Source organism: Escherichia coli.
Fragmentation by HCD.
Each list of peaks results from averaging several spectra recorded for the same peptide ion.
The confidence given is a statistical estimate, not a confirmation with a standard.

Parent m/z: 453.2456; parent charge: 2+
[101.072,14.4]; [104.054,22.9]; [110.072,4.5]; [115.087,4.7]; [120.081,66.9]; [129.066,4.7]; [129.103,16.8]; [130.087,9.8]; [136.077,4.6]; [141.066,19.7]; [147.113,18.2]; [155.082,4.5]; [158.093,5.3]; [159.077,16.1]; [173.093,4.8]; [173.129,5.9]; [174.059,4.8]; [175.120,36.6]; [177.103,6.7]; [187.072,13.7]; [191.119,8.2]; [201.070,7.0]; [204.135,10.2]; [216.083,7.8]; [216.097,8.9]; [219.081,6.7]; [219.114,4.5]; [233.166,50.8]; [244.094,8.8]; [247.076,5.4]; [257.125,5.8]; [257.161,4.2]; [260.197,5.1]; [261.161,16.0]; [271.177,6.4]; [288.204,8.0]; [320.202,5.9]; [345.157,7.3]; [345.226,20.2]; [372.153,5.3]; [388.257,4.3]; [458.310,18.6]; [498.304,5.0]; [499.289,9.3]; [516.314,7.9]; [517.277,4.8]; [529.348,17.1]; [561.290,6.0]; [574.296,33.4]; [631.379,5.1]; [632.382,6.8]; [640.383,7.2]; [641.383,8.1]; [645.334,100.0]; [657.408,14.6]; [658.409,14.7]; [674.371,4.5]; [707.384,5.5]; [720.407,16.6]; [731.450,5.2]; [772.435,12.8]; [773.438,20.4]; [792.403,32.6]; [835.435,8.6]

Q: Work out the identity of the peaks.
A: y1 = 175.12, y3 = 345.23, y5 = 517.28, y6 = 574.30, y7 = 645.33, y8 = 792.40, b2 = 261.16, y1-17 = 158.09, y2-17 = 257.16, a2 = 233.17, int. AG-28 = 101.07, int. AG = 129.07, int. DA-28 = 159.08, int. DA = 187.07, int. FA-28 = 191.12, int. FA = 219.11, int. GDA = 244.09, F immonium = 120.08

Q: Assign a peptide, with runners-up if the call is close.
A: IFAGGDAVR
Reliability: 0.99
Next best: none

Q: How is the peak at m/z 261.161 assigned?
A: It is b2 at m/z 261.161: the first 2 residues (IF), charge 1+.

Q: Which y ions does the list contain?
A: y1, y3, y5, y6, y7 and y8.

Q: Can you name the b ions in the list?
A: b2.

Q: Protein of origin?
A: Putative oxidoreductase AegA (aegA, P37127), residues 620 to 628.